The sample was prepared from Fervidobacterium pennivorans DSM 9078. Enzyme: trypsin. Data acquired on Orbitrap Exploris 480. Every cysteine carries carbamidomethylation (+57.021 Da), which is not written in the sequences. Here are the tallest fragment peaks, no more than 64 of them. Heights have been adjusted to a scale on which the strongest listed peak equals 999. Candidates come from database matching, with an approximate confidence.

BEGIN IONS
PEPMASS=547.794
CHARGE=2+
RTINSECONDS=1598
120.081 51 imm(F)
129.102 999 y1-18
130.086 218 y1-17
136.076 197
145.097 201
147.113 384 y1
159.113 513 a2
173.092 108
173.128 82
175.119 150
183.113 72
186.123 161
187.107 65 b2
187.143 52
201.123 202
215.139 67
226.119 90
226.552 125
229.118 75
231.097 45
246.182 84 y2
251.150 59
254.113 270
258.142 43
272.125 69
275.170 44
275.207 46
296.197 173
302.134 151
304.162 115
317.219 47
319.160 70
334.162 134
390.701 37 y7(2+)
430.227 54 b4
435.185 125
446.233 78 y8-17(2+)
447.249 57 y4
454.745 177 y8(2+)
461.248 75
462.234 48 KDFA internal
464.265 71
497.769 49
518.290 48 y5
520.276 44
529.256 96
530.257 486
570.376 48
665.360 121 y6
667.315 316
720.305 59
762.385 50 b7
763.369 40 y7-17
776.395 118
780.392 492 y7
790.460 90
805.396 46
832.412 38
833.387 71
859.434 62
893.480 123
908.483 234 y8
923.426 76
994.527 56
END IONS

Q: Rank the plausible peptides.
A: {"SVKDFANSVK": "confident"}

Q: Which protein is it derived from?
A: Uncharacterized protein (Ferpe_1912, H9UEL8), residues 491 to 500.

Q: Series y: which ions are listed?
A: y1, y2, y4, y5, y6, y7 and y8.

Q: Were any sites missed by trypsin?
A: n = 1; after K3.

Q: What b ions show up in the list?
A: b2, b4 and b7.